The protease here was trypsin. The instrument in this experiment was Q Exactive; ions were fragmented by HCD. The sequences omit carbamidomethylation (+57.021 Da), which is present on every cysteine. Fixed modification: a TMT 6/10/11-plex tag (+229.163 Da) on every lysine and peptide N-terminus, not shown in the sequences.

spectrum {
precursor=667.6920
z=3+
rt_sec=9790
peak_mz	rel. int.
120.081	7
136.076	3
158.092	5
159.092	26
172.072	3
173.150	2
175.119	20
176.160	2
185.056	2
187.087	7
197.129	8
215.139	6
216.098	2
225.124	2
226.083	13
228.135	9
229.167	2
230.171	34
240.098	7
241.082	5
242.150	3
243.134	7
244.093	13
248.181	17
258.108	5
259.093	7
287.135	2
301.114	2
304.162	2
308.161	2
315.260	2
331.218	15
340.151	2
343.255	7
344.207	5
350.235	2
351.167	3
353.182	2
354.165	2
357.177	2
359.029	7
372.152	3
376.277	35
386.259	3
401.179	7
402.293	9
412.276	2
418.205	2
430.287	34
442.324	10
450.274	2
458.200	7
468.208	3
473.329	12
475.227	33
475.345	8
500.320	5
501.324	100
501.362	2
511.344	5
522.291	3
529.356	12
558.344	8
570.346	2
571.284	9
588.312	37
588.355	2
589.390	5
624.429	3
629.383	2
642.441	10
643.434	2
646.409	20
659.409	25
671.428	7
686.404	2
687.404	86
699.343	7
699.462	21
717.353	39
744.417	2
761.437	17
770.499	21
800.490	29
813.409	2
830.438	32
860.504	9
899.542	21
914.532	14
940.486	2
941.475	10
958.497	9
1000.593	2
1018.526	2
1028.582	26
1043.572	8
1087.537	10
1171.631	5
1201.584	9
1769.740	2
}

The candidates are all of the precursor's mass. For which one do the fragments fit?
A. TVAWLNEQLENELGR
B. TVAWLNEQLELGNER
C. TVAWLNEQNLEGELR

Candidate B: TVAWLNEQLELGNER. Count the b and y ions that match: 15 for A, 18 for B and 13 for C.

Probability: 99%
Assignments: 158.092 y1-17 | 159.092 imm. W | 172.072 internal GN | 175.119 y1 | 215.139 internal LE-28 | 216.098 internal NE-28 | 225.124 internal LE-18 | 226.083 internal NE-18 | 228.135 internal LN | 230.171 cleaved tag | 240.098 internal EQ-18 | 242.150 internal QL | 243.134 internal LE | 244.093 internal NE | 258.108 internal EQ | 287.135 y2-17 | 301.114 internal GNE | 304.162 y2 | 331.218 b1 | 357.177 internal LNE | 372.152 internal NEQ | 401.179 y3-17 | 402.293 a2 | 412.276 b2-18 | 418.205 y3 | 430.287 b2 | 458.200 y4-17 | 473.329 a3 | 475.227 y4 | 501.324 b3 | 571.284 y5-17 | 588.312 y5 | 659.409 a4 | 687.404 b4 | 699.343 y6-18 | 717.353 y6 | 800.490 b5 | 813.409 y7-17 | 830.438 y7 | 914.532 b6 | 940.486 y8-18 | 941.475 y8-17 | 958.497 y8 | 1043.572 b7 | 1087.537 y9 | 1171.631 b8 | 1201.584 y10